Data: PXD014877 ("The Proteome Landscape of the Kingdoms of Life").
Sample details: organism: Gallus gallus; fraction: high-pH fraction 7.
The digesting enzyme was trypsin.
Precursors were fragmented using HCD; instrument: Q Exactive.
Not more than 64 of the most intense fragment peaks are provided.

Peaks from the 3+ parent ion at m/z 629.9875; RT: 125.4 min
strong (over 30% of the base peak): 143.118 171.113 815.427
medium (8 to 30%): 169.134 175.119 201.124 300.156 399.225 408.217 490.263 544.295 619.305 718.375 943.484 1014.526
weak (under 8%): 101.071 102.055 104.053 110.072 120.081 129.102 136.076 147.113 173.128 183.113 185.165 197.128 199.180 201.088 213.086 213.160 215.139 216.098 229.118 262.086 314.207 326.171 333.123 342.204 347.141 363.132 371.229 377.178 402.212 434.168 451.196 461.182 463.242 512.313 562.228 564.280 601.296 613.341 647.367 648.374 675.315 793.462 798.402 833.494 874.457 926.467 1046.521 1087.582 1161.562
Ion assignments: 175.119 = y1 +R; 377.178 = y3 +SD; 490.263 = y4 +L; 619.305 = y5 +E; 718.375 = y6 +V; 815.427 = y7 +P; 408.217 = y7++; 943.484 = y8 +Q; 1014.526 = y9 +A; 1161.562 = y10 +M(+15.99); 171.113 = b2 +GI; 300.156 = b3 +E; 399.225 = b4 +V; 512.313 = b5 +L; 601.296 = y5-H2O; 798.402 = y7-NH3; 926.467 = y8-NH3; 463.242 = y8-H2O++; 143.118 = a2; 371.229 = a4; 169.134 = internal-PV-CO; 173.128 = internal-LS-CO; 183.113 = internal-LS-H2O; 185.165 = internal-VL-CO; 197.128 = internal-PV; 201.124 = internal-LS; 213.160 = internal-VL; 215.139 = internal-LT; 216.098 = internal-TN; 229.118 = internal-EV; 262.086 = internal-NM(+15.99); 314.207 = internal-VLT; 326.171 = internal-PVE; 333.123 = internal-NM(+15.99)A; 342.204 = internal-IEV; 347.141 = internal-M(+15.99)AQ; 363.132 = internal-TNM(+15.99); 434.168 = internal-TNM(+15.99)A; 461.182 = internal-NM(+15.99)AQ; 101.071 = imm. Q; 102.055 = imm. E; 104.053 = imm. M
Sequence: GIEVLTNM(+15.99)AQPVELSDR
Probability: 0.99
Chemical formula: C79H134N22O29S
Theoretical neutral mass: 1886.9408 Da
Precursor error: -0.1 ppm
Bond coverage: 13 of 16
Precursor neutral mass: 1886.941 Da
Stretches of unproven order: G1-I2, T6-N7, S15-D16